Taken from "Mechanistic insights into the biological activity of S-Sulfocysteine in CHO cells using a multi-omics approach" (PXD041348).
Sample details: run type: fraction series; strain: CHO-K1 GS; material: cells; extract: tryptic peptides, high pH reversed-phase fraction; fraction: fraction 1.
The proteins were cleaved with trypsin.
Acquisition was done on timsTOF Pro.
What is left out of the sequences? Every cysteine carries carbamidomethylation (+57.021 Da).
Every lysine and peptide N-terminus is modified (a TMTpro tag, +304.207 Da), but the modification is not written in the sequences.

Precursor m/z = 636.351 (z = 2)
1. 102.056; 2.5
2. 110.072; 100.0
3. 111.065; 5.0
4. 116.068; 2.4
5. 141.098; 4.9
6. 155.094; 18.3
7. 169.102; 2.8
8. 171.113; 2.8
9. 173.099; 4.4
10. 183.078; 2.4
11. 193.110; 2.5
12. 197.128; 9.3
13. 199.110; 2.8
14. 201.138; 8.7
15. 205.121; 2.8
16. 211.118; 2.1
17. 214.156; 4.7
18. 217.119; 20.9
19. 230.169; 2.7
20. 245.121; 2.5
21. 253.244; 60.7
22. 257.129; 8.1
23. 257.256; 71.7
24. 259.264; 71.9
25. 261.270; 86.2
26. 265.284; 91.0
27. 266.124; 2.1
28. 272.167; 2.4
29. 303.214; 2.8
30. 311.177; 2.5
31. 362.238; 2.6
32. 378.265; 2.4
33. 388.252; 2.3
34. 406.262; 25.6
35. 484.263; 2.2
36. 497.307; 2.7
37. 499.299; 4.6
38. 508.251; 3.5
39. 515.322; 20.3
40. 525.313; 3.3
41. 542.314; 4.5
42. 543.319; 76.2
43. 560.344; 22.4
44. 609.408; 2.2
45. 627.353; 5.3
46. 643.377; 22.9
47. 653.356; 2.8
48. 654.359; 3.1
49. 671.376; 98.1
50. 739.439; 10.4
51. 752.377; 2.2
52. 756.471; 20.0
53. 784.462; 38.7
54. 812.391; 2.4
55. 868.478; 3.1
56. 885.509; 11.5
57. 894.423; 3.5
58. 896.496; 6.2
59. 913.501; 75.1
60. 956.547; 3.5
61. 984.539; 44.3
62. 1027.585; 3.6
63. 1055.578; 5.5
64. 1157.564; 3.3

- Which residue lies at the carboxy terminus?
  Threonine [T].

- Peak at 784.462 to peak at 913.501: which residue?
  The residue mass of glutamate (E) is 129.043, which matches the gap of 129.039.

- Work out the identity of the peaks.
  217.119 → y2
406.262 → b1
543.319 → b2
671.376 → b3
784.462 → b4
913.501 → b5
984.539 → b6
1055.578 → b7
102.056 → y1-H2O
199.110 → y2-H2O
525.313 → b2-H2O
654.359 → b3-NH3
484.263 → b6-NH3++
378.265 → a1
515.322 → a2
643.377 → a3
756.471 → a4
885.509 → a5
956.547 → a6
1027.585 → a7
266.124 → int(HQ)
508.251 → int(HQIE)
110.072 → imm(H)

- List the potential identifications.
  THQIEAAPT
Confidence in the match: near certain, 99%
Other possibilities: none found

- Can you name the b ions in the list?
  b1, b2, b3, b4, b5, b6 and b7.

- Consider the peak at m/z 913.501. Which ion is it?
  The annotation at m/z 913.501 is b5, which stands for the first 5 residues (THQIE), charge 1+.